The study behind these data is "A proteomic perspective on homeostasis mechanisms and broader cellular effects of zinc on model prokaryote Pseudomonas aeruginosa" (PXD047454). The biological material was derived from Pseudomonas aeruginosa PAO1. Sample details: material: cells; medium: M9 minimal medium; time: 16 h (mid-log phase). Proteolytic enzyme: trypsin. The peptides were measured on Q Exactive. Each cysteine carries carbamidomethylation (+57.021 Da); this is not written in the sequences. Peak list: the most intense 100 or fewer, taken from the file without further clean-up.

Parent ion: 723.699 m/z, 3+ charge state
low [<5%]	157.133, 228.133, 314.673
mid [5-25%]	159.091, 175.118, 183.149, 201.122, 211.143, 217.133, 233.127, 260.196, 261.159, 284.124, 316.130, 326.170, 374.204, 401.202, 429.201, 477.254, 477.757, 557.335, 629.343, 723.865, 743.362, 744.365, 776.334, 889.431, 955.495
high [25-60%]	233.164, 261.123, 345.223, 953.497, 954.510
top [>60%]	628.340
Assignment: EDAIWEVPYLPIDPADIGR [90%]
PTMs: none
Matched intensity: 73%
Measured neutral mass: 2168.075 Da
Ion assignments: 628.340 -> y6, 953.497 -> y9, 345.223 -> y3, 261.123 -> internal PY, 183.149 -> internal LP-CO, 629.343 -> y6 13C, 175.118 -> y1, 743.362 -> y7, 326.170 -> internal EVP, 374.204 -> internal PYL, 477.254 -> y9²⁺, 744.365 -> y7 13C, 211.143 -> internal LP, 316.130 -> internal WE, 159.091 -> immonium W, 429.201 -> b4, 233.127 -> internal PY-CO, 477.757 -> y9²⁺ 13C, 401.202 -> a4, 284.124 -> internal DPA, 314.673 -> y6²⁺